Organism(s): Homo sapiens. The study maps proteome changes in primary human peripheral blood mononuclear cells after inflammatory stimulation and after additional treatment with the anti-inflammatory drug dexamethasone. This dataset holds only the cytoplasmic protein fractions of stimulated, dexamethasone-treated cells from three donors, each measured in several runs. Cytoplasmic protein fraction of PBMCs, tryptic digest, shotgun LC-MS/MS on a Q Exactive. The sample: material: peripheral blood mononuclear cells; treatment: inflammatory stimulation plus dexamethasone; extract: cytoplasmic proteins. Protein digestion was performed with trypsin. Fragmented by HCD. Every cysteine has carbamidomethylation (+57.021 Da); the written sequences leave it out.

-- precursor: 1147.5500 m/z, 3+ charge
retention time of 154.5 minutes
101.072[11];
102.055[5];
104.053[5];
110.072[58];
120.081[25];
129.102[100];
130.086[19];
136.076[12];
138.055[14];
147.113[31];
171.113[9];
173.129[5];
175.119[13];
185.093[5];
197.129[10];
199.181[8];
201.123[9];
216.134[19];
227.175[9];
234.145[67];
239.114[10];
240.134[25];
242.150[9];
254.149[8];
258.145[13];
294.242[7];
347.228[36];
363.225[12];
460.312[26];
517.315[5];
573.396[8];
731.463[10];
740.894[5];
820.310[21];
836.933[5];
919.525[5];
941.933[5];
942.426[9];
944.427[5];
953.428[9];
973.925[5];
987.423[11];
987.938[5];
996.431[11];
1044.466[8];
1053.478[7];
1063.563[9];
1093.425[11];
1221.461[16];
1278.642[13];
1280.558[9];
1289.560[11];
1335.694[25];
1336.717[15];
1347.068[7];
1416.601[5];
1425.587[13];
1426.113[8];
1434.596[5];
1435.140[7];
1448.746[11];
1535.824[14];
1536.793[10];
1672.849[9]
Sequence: KEAESCDCLQGFQLTHSLGGGTGSGMGTLLLSK isolated at M+1
ID confidence: good
Alternative assignments: nothing close
Elemental formula: C143H235N41O51S3
Monoisotopic mass: 3438.6218 Da
Share of listed intensity explained: 75%
Annotated peaks:
m/z 147.113: y1
m/z 234.145: y2
m/z 347.228: y3
m/z 460.312: y4
m/z 573.396: y5
m/z 731.463: y7
m/z 919.525: y9
m/z 1063.563: y11
m/z 1335.694: y15
m/z 1535.824: y17
m/z 1672.849: y18
m/z 836.933: y18^2
m/z 258.145: b2
m/z 820.310: b7
m/z 1093.425: b9
m/z 1425.587: b12
m/z 996.431: b17^2
m/z 1289.560: b25^2
m/z 129.102: y1-H2O
m/z 130.086: y1-NH3
m/z 216.134: y2-H2O
m/z 240.134: b2-H2O
m/z 987.423: b17-H2O^2
m/z 1044.466: b18-NH3^2
m/z 1280.558: b25-H2O^2
m/z 171.113: internal LG
m/z 173.129: internal SL-CO
m/z 199.181: internal LL-CO
m/z 201.123: internal SL
m/z 227.175: internal LL
m/z 239.114: internal TH
m/z 242.150: internal LQ
m/z 101.072: imm(Q)
m/z 102.055: imm(E)
m/z 104.053: imm(M)
m/z 110.072: imm(H)
m/z 120.081: imm(F)